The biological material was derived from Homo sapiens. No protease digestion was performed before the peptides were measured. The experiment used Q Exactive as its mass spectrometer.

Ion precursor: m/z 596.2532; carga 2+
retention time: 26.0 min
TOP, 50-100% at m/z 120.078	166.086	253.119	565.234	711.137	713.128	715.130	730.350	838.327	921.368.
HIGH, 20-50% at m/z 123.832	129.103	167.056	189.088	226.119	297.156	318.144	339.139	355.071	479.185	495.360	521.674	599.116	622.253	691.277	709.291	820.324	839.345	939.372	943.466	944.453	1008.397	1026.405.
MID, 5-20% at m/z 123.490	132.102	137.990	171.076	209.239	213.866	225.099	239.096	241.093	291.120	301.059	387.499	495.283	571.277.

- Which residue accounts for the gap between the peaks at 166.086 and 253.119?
  Difference 87.033, in line with serine (S) (residue mass 87.032).

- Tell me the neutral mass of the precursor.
  Taking the proton mass 1.00728 off the m/z and then multiplying by 2 gives 1190.492 Da.

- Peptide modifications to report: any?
  Negative.

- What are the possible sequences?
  {"HSNPEGSETSF": "99%"}

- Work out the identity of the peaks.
  921.368 b9-H2O | 565.234 b5 | 253.119 y2 | 166.086 y1 | 838.327 b8 | 120.078 F immonium | 939.372 b9 | 709.291 b7 | 1026.405 b10 | 339.139 b3 | 622.253 b6 | 691.277 b7-H2O | 1008.397 b10-H2O | 820.324 b8-H2O | 189.088 internal-TS | 225.099 b2 | 171.076 internal-TS-H2O

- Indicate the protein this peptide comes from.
  Phosphatidylinositol-3,5-bisphosphate 3-phosphatase MTMR4 (MTMR4, Q9NYA4), residues 648 to 658.

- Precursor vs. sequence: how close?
  Expected m/z 596.2493; deviation +6.6 ppm.

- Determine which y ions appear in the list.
  y1 and y2.

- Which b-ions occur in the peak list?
  b2, b3, b5, b6, b7, b8, b9 and b10.